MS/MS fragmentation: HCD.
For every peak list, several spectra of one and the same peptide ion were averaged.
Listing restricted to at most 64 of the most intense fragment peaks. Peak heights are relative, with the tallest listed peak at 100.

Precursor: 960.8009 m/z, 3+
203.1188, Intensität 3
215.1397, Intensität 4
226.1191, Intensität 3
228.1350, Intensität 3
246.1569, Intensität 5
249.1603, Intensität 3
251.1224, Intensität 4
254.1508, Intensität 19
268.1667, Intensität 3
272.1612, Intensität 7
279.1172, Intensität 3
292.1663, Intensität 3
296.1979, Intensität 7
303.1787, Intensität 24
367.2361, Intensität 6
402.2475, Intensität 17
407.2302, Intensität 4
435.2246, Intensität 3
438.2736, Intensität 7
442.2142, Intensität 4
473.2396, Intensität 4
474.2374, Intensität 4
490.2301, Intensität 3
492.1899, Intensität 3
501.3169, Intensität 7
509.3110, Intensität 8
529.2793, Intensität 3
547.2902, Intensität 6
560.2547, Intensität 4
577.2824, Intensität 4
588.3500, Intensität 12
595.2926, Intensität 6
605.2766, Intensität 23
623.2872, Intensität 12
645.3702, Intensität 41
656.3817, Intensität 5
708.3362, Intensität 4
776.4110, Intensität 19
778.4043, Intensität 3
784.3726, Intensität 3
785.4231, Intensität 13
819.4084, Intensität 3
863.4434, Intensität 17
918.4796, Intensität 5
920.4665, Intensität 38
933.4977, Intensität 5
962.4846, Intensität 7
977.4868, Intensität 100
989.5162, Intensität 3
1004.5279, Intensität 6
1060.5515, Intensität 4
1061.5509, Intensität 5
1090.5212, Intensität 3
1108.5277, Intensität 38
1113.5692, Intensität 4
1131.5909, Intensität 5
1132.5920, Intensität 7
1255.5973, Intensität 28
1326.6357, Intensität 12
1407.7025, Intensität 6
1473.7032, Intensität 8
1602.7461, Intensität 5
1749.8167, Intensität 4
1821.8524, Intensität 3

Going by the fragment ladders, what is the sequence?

The precursor has m/z 960.8009 and charge 3+, which gives a neutral mass of 2879.381 Da.

y series, reading in from the C-terminus, initial value water plus a proton (19.018):
y2 246.1569: +227.1391 = a gap that fits A + R, or L/I + N, or Q + V (order open)
y3 303.1787: +57.0218 = G
y4 402.2475: +99.0688 = V
y5 501.3169: +99.0694 = V
y6 588.3500: +87.0331 = S
y7 645.3702: +57.0202 = G
y8 776.4110: +131.0408 = M
y9 863.4434: +87.0324 = S
y10 920.4665: +57.0231 = G
y11 977.4868: +57.0203 = G
y12 1108.5277: +131.0409 = M
y13 1255.5973: +147.0696 = F
y14 1326.6357: +71.0384 = A
y15 1473.7032: +147.0675 = F
y16 1602.7461: +129.0429 = E
y17 1749.8167: +147.0706 = F
What remains between the final y ion and the whole peptide (MH+)? 1130.57 = a gap, not read here

Starting from a proton (1.007), the b series reads from the N-terminus:
b ion 272.1612: +271.1539 = a gap, not read here
b ion 435.2246: +163.0634 = Y
b ion 623.2872: +188.0626 = a gap that fits G + M, or S + T (order open)
b ion 819.4084: +196.1212 = a gap that fits P + V (order open)
b ion 918.4796: +99.0712 = V
b ion 989.5162: +71.0366 = A
b ion 1060.5515: +71.0353 = A
b ion 1131.5909: +71.0394 = A
b ion 1407.7025: +276.1116 = a gap that fits E + F (order open)

Result: (271.1539 Da)Y(188.0626 Da)(196.1212 Da)VAAAFEFAFMGGSMGSVVG(227.1391 Da), incomplete where a mass is shown.

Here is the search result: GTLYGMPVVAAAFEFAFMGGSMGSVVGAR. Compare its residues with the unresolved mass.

Gap 271.1539 -> GTL (271.153)
Gap 188.0626 -> GM (188.062)
Gap 196.1212 -> PV (196.121)
Gap 227.1391 -> AR (227.138)
Whole peptide: calculated 2879.381 Da, measured 2879.381.

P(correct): 0.99
Peaks accounted for:
977.4868  y11
645.3702  y7
920.4665  y10
1108.5277  y12
1255.5973  y13
303.1787  y3
605.2766  b6-18
776.4110  y8
254.1508  b3-18
863.4434  y9
402.2475  y4
588.3500  y6
1326.6357  y14
623.2872  b6
509.3110  internal PVVAAA
1473.7032  y15
296.1979  internal PVV
272.1612  b3
1132.5920  b12 iso1
501.3169  y5
438.2736  internal PVVAA
1407.7025  b14
367.2361  internal PVVA
595.2926  a6
1131.5909  b12
1061.5509  b11 iso1
246.1569  y2
1602.7461  y16
918.4796  b9
1749.8167  y17
474.2374  b5-18
251.1224  internal FM-28
1060.5515  b11
215.1397  internal TL
407.2302  a4
435.2246  b4
989.5162  b10
819.4084  b8
279.1172  internal FM
228.1350  internal VGA
1090.5212  y12-18